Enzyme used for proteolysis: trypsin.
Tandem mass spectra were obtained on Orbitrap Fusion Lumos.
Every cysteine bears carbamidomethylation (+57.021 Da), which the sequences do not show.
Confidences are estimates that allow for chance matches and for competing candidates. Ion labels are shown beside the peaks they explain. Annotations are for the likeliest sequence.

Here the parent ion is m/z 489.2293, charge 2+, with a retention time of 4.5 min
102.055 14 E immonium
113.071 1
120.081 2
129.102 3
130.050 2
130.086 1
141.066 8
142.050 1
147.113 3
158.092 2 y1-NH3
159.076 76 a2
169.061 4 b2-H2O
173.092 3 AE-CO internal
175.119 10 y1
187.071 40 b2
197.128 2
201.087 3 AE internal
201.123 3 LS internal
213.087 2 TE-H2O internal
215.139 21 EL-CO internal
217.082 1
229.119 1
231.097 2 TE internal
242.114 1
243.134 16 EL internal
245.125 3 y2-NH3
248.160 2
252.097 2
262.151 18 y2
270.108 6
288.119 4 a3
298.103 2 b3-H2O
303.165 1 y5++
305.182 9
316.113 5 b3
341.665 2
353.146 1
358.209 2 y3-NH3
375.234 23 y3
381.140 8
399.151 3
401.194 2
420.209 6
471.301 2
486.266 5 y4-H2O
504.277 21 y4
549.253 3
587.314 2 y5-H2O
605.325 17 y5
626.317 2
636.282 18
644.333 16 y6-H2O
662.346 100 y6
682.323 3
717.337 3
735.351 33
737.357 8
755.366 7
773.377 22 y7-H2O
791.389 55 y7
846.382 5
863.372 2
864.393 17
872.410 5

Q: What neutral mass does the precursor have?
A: Mass (neutral) 976.444 Da, computed as (m/z − 1.00728) × 2.

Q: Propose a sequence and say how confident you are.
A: DAEGTELSR, almost certain

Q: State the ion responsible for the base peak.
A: What appears at m/z 662.346 is y6, namely the last 6 residues (GTELSR), charge 1+.

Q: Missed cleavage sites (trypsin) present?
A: Missed cleavages: none.